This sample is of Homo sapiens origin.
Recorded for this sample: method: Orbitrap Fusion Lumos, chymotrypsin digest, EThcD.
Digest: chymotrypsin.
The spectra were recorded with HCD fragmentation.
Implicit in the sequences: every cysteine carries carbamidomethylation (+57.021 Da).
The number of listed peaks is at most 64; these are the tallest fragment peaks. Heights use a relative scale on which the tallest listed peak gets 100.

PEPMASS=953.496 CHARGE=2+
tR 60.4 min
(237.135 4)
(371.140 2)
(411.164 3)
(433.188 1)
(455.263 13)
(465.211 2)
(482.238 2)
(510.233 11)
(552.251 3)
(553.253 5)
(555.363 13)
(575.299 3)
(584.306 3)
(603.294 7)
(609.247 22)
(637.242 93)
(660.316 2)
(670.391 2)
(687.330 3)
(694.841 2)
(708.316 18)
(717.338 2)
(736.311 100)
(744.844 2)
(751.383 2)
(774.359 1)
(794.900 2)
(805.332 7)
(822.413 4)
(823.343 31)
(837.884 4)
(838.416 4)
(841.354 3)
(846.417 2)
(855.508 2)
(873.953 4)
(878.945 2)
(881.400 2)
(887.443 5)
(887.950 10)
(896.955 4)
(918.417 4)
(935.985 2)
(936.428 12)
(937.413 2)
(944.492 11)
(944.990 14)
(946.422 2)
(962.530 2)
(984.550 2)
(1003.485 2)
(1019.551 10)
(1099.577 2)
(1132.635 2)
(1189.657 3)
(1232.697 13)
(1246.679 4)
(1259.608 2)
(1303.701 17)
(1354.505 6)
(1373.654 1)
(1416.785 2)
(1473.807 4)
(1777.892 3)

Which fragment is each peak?
962.530 y10; 1019.551 y11 +G; 1132.635 y12 +I; 1189.657 y13 +G; 1246.679 y14 +G; 1303.701 y15 +G; 1416.785 y16 +I; 1473.807 y17 +G; 1777.892 y20 +GSC; 433.188 b4; 603.294 b6 +GI; 660.316 b7 +G; 717.338 b8 +G; 774.359 b9 +G; 887.443 b10 +I; 694.841 b16²⁺; 751.383 b17²⁺ +I; 794.900 b18²⁺ +S; 838.416 b19²⁺ +S; 887.950 b20²⁺ +V; 878.945 b20-H2O²⁺; 575.299 a6; 944.492 parent-H2O²⁺; 944.990 parent-NH3²⁺

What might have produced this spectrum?
* KGSCGIGGGIGGGSSRISSVL: near certain